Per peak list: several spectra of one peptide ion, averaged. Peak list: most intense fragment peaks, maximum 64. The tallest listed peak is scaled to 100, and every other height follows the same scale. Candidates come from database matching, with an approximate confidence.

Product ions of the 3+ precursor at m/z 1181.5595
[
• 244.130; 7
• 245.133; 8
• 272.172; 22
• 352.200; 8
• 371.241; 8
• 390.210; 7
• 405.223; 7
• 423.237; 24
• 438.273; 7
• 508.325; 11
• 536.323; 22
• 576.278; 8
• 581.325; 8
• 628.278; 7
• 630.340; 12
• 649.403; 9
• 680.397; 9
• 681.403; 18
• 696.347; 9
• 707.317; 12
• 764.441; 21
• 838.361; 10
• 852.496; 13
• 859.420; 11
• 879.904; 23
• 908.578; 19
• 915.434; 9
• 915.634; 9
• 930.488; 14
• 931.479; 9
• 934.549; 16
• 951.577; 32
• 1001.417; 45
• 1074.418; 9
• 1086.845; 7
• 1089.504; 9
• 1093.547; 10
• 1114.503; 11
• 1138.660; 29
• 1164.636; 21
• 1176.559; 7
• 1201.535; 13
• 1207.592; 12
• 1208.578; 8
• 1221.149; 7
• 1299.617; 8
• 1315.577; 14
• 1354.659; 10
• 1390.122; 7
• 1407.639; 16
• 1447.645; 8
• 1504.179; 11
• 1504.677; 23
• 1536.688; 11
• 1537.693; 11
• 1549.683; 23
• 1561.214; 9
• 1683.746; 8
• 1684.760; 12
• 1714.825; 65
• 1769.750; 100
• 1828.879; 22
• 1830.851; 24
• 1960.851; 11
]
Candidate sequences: {"IATHILDYQDEGKVEFFEGNFTEYEEYKK": "90%"}
Modified residues: none | Formula: C163H232N36O53 | Share of listed intensity explained: 29% | Backbone bonds with an ion: 13 of 28 | Residues whose order the peaks leave open: I1-H4, Y8-E11, G12-E15, G19-F21, T22-E23, Y27-K29
Fragment annotation:
  352.20 int(THI)
  405.22 b4-H2O
  423.24 b4
  438.27 y3
  508.33 a5
  536.32 b5
  649.40 b6
  696.35 y5
  764.44 b7
  859.42 y6
  930.49 b16 2+
  1089.50 y8
  1299.62 b11
  1390.12 y22 2+
  1407.64 y11
  1447.65 y23 2+
  1504.18 y24 2+
  1504.68 y24 2+ 13C
  1536.69 y12
  1537.69 y12 13C
  1683.75 y13
  1684.76 y13 13C
  1830.85 y14

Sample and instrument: The sample derives from Escherichia coli. The data were collected using HCD fragmentation.